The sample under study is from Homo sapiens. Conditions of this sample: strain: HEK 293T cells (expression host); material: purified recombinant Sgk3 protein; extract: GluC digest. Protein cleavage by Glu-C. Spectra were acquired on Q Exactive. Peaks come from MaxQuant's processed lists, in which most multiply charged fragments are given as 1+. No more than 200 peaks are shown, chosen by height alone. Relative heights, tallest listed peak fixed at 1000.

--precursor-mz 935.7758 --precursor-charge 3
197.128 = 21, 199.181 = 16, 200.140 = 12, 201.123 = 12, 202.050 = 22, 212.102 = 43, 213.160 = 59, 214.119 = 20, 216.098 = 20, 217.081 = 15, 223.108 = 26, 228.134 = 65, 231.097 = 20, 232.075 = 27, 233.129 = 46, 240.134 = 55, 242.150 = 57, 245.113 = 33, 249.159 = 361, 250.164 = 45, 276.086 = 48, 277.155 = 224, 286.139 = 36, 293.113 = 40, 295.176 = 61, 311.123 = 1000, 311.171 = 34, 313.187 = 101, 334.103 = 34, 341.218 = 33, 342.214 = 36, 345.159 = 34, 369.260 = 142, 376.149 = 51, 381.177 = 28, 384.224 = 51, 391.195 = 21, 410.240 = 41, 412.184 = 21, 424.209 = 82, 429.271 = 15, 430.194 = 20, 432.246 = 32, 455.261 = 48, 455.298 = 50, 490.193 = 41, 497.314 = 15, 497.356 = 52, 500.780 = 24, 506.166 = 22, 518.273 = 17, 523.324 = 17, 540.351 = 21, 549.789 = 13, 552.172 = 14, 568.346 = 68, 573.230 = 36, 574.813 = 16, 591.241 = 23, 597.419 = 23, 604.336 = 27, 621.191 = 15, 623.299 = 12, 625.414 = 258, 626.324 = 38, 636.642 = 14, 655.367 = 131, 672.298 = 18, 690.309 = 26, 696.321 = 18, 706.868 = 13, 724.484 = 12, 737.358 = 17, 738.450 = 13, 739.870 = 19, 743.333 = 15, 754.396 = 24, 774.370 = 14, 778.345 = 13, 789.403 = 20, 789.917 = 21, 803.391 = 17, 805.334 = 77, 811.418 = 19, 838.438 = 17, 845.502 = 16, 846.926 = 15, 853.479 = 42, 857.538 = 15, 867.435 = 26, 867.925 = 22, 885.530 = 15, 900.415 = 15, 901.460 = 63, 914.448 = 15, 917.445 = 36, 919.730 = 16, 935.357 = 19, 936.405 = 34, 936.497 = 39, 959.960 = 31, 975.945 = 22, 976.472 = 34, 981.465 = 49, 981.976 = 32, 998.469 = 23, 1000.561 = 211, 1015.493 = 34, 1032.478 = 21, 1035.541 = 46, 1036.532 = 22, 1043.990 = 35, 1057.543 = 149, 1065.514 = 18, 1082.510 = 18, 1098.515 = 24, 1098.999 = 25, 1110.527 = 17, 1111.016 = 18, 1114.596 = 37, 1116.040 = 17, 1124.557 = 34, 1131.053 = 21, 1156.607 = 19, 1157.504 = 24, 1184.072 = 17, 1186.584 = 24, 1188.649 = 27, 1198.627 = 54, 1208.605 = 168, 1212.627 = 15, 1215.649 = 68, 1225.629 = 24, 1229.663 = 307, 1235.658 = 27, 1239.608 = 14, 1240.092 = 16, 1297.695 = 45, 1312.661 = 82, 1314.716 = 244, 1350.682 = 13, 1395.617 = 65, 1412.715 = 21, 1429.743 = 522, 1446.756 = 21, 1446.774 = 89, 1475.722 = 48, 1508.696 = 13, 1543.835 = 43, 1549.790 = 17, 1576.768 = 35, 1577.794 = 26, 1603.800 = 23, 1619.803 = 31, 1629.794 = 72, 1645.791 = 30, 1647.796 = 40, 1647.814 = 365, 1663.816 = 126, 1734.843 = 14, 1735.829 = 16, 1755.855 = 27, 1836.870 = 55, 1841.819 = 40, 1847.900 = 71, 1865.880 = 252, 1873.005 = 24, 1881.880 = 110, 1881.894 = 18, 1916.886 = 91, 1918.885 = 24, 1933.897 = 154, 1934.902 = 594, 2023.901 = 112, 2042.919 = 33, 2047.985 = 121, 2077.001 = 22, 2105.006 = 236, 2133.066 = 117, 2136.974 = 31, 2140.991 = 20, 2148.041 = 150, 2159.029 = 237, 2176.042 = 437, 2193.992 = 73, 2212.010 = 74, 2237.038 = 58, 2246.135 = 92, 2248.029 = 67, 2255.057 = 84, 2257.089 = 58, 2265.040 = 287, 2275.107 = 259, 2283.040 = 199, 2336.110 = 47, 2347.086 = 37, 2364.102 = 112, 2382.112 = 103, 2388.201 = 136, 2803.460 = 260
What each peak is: 213.160 b2 | 369.260 b3 | 497.356 b4 | 625.414 b5 | 885.530 b7 | 1000.561 b8 | 500.780 b8++ | 1114.596 b9 | 1215.649 b10 | 1314.716 b11 | 1429.743 b12 | 901.460 b14++ | 981.465 b15++ | 1198.627 b10-NH3 | 1297.695 b11-NH3 | 1412.715 b12-NH3 | 706.868 b12-NH3++ | 597.419 a5 | 857.538 a7
Match: VIRKQPYDNTVDWWC(+57.02)LGAVLY(+79.97)E
Conf.: very likely, 85%
Close rivals: VIRKQPYDNT(+79.97)VDWWC(+57.02)LGAVLYE - long shot, 15%
The peaks do not settle the modification site.
Elemental formula: C126H186N31O38PS
Precursor error: +0.8 ppm
Protein: Serine/threonine-protein kinase Sgk3 (SGK3, Q96BR1)
Position in protein: 332-353
Measured neutral mass: 2804.306 Da